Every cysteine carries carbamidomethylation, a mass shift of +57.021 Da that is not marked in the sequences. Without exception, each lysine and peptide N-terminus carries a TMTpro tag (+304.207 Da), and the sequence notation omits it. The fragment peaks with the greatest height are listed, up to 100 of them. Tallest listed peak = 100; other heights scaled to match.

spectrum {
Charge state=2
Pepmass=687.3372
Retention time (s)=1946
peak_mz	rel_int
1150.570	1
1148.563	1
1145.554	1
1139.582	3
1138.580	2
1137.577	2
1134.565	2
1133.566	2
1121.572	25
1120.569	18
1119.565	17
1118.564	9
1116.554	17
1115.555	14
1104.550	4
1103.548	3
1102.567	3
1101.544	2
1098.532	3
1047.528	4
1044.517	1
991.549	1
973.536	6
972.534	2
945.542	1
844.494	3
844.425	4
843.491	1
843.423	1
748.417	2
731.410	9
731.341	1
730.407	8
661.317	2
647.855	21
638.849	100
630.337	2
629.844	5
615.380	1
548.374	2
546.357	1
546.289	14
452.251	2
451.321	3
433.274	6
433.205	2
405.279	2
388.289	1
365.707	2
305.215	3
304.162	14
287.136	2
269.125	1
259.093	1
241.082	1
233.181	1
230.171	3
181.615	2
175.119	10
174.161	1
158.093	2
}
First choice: QLS[Phospho]DIEER
P(correct): 0.99
Error: +2.8 ppm | Intensity explained: 19% | Bond coverage: 7 of 7 | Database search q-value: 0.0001 | Source protein: Neurofilament medium polypeptide (Nefm, P08553) | Protein positions: 342-349 | Measured neutral mass: 1372.660 Da | Order not fixed by the main ion series: none
Fragment ions: 546.289 = y4+ | 304.162 = y2+ | 175.119 = y1+ | 730.407 = b4-H3PO4+ | 433.274 = b1+ | 305.215 = whole tag | 287.136 = y2-NH3+ | 158.093 = y1-NH3+ | 661.317 = y5+ | 433.205 = y3+ | 405.279 = a1+ | 972.534 = b6-H3PO4+ | 843.423 = y7-H3PO4+ | 615.380 = b3-H3PO4+ | 843.491 = b5-H3PO4+ | 546.357 = b2+

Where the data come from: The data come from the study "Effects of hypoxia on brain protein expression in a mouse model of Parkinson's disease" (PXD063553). The sample analysed here came from Mus musculus. The sample: strain: C57BL/6J; material: substantia nigra; extract: phosphopeptide enrichment (Fe-NTA); method: TMTpro multiplex, Orbitrap LC-MS/MS; mixed conditions: alpha-synuclein monomer or preformed fibril injection, normoxia (21% oxygen) or hypoxia (11% oxygen). Digestion of the proteins employed trypsin. Which fragmentation method? HCD.